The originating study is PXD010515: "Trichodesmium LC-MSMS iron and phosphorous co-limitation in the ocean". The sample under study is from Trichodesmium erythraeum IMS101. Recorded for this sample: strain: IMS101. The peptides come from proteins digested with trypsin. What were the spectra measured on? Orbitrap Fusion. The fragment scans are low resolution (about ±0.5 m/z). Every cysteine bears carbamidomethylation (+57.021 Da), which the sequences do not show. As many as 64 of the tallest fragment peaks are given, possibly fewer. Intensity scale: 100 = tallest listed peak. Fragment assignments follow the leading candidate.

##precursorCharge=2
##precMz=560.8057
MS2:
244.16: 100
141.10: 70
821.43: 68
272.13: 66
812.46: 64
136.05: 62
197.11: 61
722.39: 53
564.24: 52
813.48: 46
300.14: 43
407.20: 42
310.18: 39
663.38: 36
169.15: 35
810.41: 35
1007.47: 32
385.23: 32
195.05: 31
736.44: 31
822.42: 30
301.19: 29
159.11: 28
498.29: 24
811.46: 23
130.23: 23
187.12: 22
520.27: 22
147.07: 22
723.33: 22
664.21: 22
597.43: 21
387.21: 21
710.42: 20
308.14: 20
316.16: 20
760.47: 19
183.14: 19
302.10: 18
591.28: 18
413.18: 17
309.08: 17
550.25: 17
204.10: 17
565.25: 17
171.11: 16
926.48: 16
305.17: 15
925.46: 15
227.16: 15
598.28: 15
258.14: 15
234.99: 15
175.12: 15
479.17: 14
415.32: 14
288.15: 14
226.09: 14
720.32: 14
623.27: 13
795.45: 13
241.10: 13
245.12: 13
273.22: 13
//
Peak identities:
y1 +K	147.07
y2 +P	244.16
y3 +Y	407.20
y4 +I	520.27
y6 +SD	722.39
y7 +V	821.43
y8 +W	1007.47
b2 +IW	300.14
y2-H2O	226.09
y2-NH3	227.16
a2	272.13
Imm-Y	136.05
Imm-W	159.11
y6 isotope	723.33
y7 isotope	822.42
First choice: IWVSDIYPK (almost certain, 99%)
Modified residues: none; Calculated monoisotopic mass: 1119.5964 Da; Precursor error: +0.4 ppm; Intensity explained: 34%; Backbone bonds with an ion: 7 of 8; Precursor neutral mass: 1119.597 Da